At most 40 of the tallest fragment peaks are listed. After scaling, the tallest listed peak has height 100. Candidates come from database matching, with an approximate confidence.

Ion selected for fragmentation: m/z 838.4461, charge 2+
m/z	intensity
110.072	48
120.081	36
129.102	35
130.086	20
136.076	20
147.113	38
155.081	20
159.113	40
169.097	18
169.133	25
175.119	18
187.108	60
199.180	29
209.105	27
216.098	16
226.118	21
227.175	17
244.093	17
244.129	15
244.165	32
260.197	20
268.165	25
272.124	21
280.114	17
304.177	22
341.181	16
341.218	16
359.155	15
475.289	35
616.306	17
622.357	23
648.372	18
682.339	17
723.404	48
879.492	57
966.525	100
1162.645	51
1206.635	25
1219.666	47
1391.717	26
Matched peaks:
120.081,F immonium
129.102,y1-H2O
130.086,y1-NH3
147.113,y1
155.081,int GP
159.113,a2
169.097,b2-H2O
187.108,b2
216.098,int SQ
226.118,int SVG-H2O
244.129,int SVG
260.197,y2
268.165,b3-H2O
341.181,int GPVS
475.289,y4
622.357,y5
723.404,y6
879.492,y8
966.525,y9
1162.645,y11
1219.666,y12
Peptide matches:
#1 VSVGNGPVSGVTFSQLK (fairly high, 90%)
Monoisotopic mass: 1674.8941 Da
Mass error: -9.8 ppm
Share of listed intensity explained: 63%
Bond coverage: 10 of 16
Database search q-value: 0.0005
Precursor neutral mass: 1674.878 Da
Order taken from the database: V1-S2, V3-N5, P7-V8, G10-V11, S14-Q15

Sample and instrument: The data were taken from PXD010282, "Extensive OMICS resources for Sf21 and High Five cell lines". Species listed for the study: Spodoptera frugiperda and Trichoplusia ni. Conditions of this sample: strain: Sf21; material: cells; extract: tryptic peptides, high pH reversed-phase prefractionated; method: MaxQuant Andromeda peak list, HCD FTMS. The protease here was trypsin. Where isotope peaks gave a fragment's charge, it was converted to its singly charged m/z.